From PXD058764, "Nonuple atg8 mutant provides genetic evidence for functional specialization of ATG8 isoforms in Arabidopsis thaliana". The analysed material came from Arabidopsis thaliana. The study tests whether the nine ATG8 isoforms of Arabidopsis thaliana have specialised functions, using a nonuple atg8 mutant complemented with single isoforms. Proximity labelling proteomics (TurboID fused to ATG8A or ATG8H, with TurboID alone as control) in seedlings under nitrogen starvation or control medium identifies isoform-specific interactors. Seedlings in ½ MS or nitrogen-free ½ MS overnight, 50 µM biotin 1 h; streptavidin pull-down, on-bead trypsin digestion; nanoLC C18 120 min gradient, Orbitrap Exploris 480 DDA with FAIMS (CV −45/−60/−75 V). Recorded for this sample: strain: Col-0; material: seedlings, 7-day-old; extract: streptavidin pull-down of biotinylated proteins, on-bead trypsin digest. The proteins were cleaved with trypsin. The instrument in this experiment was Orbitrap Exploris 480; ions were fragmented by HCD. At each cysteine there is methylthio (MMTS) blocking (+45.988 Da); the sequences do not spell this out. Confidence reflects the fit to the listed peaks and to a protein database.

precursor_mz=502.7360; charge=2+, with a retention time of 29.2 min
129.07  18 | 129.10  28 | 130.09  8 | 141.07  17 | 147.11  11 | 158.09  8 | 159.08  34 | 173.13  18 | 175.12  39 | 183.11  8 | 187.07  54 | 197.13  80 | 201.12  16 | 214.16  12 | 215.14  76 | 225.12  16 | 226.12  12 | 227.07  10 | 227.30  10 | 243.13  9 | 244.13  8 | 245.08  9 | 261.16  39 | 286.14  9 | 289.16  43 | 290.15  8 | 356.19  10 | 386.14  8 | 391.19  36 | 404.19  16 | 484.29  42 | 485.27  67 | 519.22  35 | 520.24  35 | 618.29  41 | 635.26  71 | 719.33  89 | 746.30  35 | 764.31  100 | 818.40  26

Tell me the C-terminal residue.
That is arginine (R).

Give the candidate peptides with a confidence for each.
* GEVTVDDNR (confident, 99%)

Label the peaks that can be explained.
{"719.33": "y_6", "187.07": "b_2", "289.16": "y_2", "618.29": "y_5", "175.12": "y_1", "519.22": "y_4", "159.08": "a_2", "818.40": "y_7", "404.19": "y_3", "286.14": "b_3", "158.09": "y_1-NH3"}

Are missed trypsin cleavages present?
No, none.